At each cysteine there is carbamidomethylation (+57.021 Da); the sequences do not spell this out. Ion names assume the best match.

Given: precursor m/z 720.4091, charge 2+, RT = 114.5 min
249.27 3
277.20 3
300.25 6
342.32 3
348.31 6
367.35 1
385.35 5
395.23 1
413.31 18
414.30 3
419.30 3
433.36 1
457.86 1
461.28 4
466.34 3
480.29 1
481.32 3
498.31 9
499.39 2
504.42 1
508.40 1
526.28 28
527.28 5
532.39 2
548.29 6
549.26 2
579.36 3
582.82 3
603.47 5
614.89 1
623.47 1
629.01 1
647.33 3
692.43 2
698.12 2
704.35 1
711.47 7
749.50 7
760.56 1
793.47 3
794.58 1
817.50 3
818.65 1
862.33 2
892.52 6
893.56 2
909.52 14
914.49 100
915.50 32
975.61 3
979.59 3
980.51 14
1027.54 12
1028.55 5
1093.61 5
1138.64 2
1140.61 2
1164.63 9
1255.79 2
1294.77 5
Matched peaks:
y4: 461.28
y5: 548.29
y6: 647.33
y8: 817.50
y9: 914.49
y10: 1027.54
b3: 300.25
b4: 413.31
b5: 526.28
b8: 793.47
b9: 892.52
b10: 979.59
b4-H2O: 395.23
a4: 385.35
a5: 498.31
precursor-H2O^2: 711.47
b4+i: 414.30
b5+i: 527.28
y5+i: 549.26
b8+i: 794.58
y8+i: 818.65
b9+i: 893.56
y9+i: 915.50
y10+i: 1028.55
Potential peptides:
1. ALDILPGLVSGEQK (prob. 0.99)
Molecular formula: C64H110N16O21; Precursor error: +0.3 ppm; Matched intensity: 69%; Bond coverage: 7 of 13; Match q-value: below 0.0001; Measured neutral mass: 1438.804 Da; Stretches of unproven order: A1-D3, G7-L8, G11-K14

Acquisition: Taxon: Magallana gigas. Sample conditions: material: gill mitochondria; extract: phosphoprotein-enriched mitochondrial proteins. For digestion, trypsin was used. Precursors were fragmented using CID. The fragment scans are low resolution (about ±0.5 m/z).